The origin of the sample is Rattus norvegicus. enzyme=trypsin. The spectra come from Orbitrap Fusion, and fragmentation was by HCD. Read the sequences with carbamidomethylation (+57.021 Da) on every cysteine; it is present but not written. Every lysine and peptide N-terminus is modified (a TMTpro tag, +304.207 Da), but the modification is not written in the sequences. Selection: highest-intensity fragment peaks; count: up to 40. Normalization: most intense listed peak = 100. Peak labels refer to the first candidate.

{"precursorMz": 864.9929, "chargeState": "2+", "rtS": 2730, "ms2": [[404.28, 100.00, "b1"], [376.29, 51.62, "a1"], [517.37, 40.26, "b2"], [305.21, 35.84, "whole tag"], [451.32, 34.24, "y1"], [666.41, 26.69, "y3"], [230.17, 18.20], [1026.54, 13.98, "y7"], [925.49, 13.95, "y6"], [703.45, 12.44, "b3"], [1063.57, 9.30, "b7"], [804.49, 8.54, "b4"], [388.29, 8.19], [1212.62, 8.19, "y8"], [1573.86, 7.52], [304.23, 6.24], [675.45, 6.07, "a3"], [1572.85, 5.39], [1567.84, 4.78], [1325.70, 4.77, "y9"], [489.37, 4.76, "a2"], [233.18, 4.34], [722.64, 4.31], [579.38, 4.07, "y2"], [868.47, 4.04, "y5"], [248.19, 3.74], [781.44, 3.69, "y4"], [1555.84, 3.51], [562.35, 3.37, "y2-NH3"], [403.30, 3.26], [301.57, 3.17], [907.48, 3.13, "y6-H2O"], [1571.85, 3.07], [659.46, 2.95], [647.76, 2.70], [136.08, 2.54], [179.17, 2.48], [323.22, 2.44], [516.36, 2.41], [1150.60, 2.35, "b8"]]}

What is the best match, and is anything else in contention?
VIWTGSDSQK
Reliability: 0.99